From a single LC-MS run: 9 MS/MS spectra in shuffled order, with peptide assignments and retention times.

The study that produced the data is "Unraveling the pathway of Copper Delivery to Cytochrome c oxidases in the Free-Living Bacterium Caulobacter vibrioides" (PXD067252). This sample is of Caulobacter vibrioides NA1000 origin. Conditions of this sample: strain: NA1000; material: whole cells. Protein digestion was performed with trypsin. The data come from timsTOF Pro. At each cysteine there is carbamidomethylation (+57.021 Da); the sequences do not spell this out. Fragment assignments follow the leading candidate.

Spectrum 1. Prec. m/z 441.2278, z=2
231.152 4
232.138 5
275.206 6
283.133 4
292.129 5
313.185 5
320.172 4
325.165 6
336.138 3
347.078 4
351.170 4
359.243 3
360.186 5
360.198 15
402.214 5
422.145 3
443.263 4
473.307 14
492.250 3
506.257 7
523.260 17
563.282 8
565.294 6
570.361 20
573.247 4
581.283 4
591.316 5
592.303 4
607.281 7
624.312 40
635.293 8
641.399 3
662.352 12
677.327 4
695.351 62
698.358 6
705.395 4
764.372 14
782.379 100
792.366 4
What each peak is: 232.138 [y2] | 360.198 [y3] | 523.260 [y4] | 624.312 [y5] | 695.351 [y6] | 782.379 [y7] | 607.281 [y5-NH3] | 677.327 [y6-H2O] | 764.372 [y7-H2O] | 292.129 [internal YQ]
Peptide call: VSATYQGR (prob. 99%)
tR = 13.9 min

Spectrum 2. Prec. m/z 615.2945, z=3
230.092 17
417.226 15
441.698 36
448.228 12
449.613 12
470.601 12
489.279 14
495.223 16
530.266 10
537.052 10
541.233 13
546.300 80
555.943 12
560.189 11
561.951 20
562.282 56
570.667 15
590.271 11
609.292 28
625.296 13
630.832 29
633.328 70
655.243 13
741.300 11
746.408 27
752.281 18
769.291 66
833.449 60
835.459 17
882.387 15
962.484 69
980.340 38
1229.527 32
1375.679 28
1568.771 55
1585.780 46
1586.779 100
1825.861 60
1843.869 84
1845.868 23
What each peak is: 489.279 [y4] | 546.300 [y5] | 633.328 [y6] | 746.408 [y7] | 833.449 [y8] | 417.226 [y8++] | 962.484 [y9] | 630.832 [y12++] | 1375.679 [y13] | 1586.779 [y15] | 561.951 [y16+++] | 655.243 [b6] | 769.291 [b7] | 882.387 [b8] | 1568.771 [y15-H2O] | 752.281 [b7-NH3] | 230.092 [a2] | 741.300 [a7] | 609.292 [p-H2O+++] | 1843.869 [p] | 625.296 [internal PNDANI]
Peptide call: CPPNDANIESLSGGEKR (prob. 99%)
tR = 24.7 min

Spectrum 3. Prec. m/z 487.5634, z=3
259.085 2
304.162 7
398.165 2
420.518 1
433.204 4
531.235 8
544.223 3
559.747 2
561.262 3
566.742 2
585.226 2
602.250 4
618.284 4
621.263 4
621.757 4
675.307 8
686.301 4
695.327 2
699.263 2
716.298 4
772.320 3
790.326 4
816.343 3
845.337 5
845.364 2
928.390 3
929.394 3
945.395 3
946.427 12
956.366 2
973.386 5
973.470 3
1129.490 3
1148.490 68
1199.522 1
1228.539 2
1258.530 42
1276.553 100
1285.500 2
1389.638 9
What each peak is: 304.162 [y2] | 433.204 [y3] | 561.262 [y4] | 618.284 [y5] | 675.307 [y6] | 790.326 [y7] | 946.427 [y8] | 531.235 [y9++] | 1148.490 [y10] | 1276.553 [y11] | 1389.638 [y12] | 695.327 [y12++] | 772.320 [y7-H2O] | 1258.530 [y11-H2O]
Peptide call: ALQSDRDGGQEER (prob. 99%)
tR = 11.6 min

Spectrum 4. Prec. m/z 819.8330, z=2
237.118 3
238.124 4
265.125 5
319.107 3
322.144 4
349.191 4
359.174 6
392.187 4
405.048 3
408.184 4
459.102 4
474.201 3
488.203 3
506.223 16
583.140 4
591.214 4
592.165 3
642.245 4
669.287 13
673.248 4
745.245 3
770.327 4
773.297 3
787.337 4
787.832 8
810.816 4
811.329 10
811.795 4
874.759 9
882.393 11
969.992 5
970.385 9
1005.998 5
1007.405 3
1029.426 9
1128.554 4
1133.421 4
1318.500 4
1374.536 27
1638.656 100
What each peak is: 506.223 [y4] | 669.287 [y5] | 882.393 [y7] | 1029.426 [y8] | 1374.536 [y11] | 322.144 [b3] | 970.385 [b8] | 1133.421 [b9] | 488.203 [y4-H2O] | 787.832 [p-CH4SO++] | 810.816 [p-H2O++] | 811.329 [p-NH3++] | 1638.656 [p]
Peptide call: TYGCQM(ox)NVYDSER (prob. 99%)
tR = 20.1 min

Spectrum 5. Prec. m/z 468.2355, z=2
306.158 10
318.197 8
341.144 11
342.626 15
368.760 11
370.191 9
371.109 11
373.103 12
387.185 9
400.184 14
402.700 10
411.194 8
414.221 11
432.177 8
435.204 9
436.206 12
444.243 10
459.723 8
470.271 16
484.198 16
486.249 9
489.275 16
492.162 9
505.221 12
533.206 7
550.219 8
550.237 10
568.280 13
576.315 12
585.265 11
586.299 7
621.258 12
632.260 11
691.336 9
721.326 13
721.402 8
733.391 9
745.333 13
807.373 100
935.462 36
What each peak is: 306.158 [y2] | 435.204 [y3] | 550.237 [y4] | 621.258 [y5] | 807.373 [y7] | 533.206 [y4-NH3] | 459.723 [p-NH3++] | 935.462 [p]
Peptide call: KSVADEMR (prob. 99%)
tR = 15.1 min

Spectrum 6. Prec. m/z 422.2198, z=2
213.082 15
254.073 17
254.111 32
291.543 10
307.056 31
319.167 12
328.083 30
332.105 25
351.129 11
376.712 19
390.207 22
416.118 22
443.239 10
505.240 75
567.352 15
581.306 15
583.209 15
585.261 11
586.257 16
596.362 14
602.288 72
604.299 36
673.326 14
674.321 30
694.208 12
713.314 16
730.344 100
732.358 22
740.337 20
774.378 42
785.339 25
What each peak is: 319.167 [y3] | 390.207 [y4] | 505.240 [y5] | 602.288 [y6] | 673.326 [y7] | 730.344 [y8] | 585.261 [y6-NH3] | 713.314 [y8-NH3]
Peptide call: LGAPDASGR (prob. 99%)
tR = 16.1 min

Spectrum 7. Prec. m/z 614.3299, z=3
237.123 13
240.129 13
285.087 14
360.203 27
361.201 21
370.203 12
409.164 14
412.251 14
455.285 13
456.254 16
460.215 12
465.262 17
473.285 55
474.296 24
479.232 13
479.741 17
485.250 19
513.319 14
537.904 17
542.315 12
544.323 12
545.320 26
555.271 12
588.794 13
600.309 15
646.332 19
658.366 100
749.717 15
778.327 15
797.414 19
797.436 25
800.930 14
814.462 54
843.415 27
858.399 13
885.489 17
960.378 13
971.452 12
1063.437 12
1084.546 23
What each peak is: 360.203 [y3] | 473.285 [y4] | 544.323 [y5] | 658.366 [y6] | 814.462 [y8] | 885.489 [y9] | 542.315 [b4] | 843.415 [b6] | 1084.546 [b9] | 456.254 [y4-NH3] | 797.436 [y8-NH3]
Peptide call: LKNWWDLAGVNALANR (prob. 99%)
tR = 42.2 min

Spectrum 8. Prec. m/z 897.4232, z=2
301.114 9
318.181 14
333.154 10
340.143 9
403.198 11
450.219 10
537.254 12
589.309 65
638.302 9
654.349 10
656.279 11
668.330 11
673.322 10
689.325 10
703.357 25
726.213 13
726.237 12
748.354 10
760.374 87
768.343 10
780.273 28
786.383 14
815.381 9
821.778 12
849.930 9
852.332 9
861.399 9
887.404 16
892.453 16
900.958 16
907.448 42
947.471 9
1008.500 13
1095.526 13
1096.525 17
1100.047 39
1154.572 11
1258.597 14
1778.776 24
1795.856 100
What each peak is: 589.309 [y5] | 703.357 [y6] | 760.374 [y7] | 907.448 [y8] | 1008.500 [y9] | 1095.526 [y10] | 1258.597 [y11] | 673.322 [y12++] | 318.181 [b3] | 887.404 [b8] | 768.343 [b7-H2O] | 1096.525 [y10 M+1]
Peptide call: VAFMSYSTFGNPM(ox)GLR (prob. 99%)
tR = 39.7 min

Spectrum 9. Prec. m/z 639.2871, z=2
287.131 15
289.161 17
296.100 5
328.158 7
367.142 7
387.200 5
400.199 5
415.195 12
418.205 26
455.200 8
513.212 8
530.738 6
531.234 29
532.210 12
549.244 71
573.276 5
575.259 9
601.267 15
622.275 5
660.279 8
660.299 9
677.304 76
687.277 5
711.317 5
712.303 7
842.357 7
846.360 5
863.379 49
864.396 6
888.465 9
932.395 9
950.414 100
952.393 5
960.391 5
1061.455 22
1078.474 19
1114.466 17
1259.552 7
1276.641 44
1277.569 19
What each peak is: 289.161 [y2] | 418.205 [y3] | 549.244 [y4] | 677.304 [y5] | 863.379 [y6] | 950.414 [y7] | 1078.474 [y8] | 575.259 [y9++] | 328.158 [b4] | 415.195 [b5] | 601.267 [b6] | 400.199 [y3-H2O] | 531.234 [y4-H2O] | 660.279 [y5-NH3] | 846.360 [y6-NH3] | 932.395 [y7-H2O] | 1061.455 [y8-NH3] | 530.738 [y8-H2O++] | 711.317 [b7-H2O] | 712.303 [b7-NH3] | 842.357 [b8-H2O] | 387.200 [a5] | 573.276 [a6] | 1277.569 [p]
Peptide call: GAAQSWQMENR (prob. 99%)
tR = 22.7 min